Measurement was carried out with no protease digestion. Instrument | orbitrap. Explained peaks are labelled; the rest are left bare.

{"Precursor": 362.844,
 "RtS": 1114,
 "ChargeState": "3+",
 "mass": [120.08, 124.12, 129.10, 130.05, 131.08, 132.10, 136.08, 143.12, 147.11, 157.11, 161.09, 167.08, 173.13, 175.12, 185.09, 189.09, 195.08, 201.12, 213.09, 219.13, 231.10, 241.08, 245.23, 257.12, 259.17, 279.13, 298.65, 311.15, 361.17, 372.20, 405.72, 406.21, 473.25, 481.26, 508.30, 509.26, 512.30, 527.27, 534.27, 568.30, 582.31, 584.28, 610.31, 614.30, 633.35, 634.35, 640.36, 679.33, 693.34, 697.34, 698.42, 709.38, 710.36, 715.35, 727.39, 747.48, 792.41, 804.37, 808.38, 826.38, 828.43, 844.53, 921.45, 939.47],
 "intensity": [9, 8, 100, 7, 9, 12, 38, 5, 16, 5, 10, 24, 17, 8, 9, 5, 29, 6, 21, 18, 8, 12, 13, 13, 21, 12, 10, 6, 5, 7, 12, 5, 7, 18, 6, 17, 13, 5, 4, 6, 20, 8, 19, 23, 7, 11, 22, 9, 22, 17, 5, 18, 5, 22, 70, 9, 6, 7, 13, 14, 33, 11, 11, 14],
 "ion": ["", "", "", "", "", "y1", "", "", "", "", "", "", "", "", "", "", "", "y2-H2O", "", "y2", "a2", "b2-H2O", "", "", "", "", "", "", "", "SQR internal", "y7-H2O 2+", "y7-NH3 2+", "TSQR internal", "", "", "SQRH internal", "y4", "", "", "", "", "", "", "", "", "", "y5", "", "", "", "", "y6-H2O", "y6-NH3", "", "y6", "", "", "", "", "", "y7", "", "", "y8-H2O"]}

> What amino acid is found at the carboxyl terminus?
Leucine or isoleucine, written L/I.

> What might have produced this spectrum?
1. EETSQRHSL: very high, 99%

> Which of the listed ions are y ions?
y1, y2, y4, y5, y6 and y7.

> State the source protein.
Homeodomain-interacting protein kinase 3 (HIPK3, Q9H422), residues 879 to 887.

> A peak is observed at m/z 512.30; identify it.
The signal at m/z 512.30 is annotated y4: the last 4 residues (RHSL), charge 1+.